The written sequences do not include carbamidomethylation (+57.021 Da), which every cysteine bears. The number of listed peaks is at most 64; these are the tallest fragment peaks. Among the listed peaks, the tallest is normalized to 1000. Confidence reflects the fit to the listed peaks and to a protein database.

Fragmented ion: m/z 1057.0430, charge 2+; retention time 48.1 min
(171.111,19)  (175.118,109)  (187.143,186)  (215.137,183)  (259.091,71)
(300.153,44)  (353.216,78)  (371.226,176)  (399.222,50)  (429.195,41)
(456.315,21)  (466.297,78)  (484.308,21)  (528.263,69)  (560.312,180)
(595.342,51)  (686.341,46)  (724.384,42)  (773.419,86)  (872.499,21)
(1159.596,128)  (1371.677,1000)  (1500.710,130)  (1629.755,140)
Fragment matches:
175.118 y1+ +R
560.312 y5+
773.419 y7+ +NV
1159.596 y11+
1371.677 y13+ +PD
686.341 y13++
1500.710 y14+ +E
1629.755 y15+ +E
215.137 b2+ +TI
371.226 b4+ +VG
484.308 b5+ +L
353.216 b4-H2O+
466.297 b5-H2O+
595.342 b6-H2O+
724.384 b7-H2O+
187.143 a2+
456.315 a5+
171.111 int. GL
259.091 int. EE
300.153 int. GLE
399.222 int. VGLE
429.195 int. GLEE
Call: TIVGLEEPDTGEVNVGQTVR - 99%
PTMs: none; Chemical formula: C89H149N25O34; Error: +0.7 ppm; Share of listed intensity explained: 97%; Bond coverage: 9 of 19; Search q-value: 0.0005; Order not shown by the fragments: T1-I2, V3-G4, P8-D9, T10-V13, N14-V15, G16-V19

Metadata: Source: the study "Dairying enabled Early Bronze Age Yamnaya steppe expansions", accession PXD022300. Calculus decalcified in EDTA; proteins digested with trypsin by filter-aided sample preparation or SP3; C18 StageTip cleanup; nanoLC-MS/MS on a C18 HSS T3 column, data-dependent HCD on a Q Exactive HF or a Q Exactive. Experimental condition: organism: Homo sapiens; material: dental calculus (ancient). For digestion, trypsin was used. Instrument = Q Exactive HF.